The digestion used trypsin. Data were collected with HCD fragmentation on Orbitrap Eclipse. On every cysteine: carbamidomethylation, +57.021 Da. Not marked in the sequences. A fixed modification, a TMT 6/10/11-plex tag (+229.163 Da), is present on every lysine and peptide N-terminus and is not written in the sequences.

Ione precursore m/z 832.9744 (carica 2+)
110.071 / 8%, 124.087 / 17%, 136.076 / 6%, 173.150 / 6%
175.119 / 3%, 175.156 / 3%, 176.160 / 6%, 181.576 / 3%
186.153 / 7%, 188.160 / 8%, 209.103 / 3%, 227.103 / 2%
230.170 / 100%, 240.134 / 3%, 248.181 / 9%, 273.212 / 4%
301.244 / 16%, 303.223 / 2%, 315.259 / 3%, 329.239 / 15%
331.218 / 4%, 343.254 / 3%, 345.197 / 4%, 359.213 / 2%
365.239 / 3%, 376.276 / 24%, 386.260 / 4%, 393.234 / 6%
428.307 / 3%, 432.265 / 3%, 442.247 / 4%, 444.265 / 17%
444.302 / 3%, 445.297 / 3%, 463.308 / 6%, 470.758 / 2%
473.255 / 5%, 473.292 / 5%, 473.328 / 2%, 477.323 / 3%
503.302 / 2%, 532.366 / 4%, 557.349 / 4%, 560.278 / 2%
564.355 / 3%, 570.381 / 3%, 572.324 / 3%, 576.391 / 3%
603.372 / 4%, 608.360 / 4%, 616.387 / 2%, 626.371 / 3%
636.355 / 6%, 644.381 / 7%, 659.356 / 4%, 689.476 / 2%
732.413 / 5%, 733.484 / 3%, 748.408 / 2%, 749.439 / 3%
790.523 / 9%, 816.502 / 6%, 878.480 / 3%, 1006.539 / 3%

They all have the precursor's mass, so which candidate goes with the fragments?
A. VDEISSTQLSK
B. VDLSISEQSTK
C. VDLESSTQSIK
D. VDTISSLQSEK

Option B, VDLSISEQSTK. Matches (b and y ions) = 5 for A, 7 for B, 5 for C and 3 for D.

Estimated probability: 0.99
Assigned peaks: intact tag = 230.17; y1 = 376.28; b2 = 444.27; a1 = 301.24; b1 = 329.24; b4 = 644.38; b3 = 557.35; y3 = 564.36; y2 = 477.32; b4-H2O = 626.37; a4 = 616.39